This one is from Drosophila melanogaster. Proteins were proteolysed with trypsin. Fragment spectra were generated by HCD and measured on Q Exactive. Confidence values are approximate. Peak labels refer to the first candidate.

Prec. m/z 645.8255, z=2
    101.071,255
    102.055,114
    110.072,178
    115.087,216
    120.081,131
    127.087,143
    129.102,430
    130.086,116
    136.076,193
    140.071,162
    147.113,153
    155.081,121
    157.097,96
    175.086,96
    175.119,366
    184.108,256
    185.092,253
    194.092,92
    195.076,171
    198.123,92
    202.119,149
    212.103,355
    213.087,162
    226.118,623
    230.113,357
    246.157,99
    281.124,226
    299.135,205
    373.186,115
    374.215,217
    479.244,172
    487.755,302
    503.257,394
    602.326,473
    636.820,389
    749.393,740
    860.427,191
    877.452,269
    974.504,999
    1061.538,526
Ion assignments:
175.12	y(1) +R
246.16	y(2) +A
374.22	y(3) +Q
503.26	y(4) +E
602.33	y(5) +V
749.39	y(6) +F
877.45	y(7) +Q
974.50	y(8) +P
487.76	y(8)++
1061.54	y(9) +S
230.11	b(2) +QT
860.43	y(7)-NH3
479.24	y(8)-NH3++
212.10	b(2)-H2O
213.09	b(2)-NH3
299.14	b(3)-H2O
101.07	a(1)
202.12	a(2)
636.82	parent-H2O++
157.10	internal SP-CO
185.09	internal SP
198.12	internal PQ-CO
226.12	internal PQ
373.19	internal PQF
102.06	imm. E
120.08	imm. F
Best match: QTSPQFVEQAR
Est. probability: 99%
Elemental formula: C55H87N17O19 | Calculated mass: 1289.6364 Da | Error: +0.0 ppm | Intensity explained: 76% | Bond coverage: 9 of 10 | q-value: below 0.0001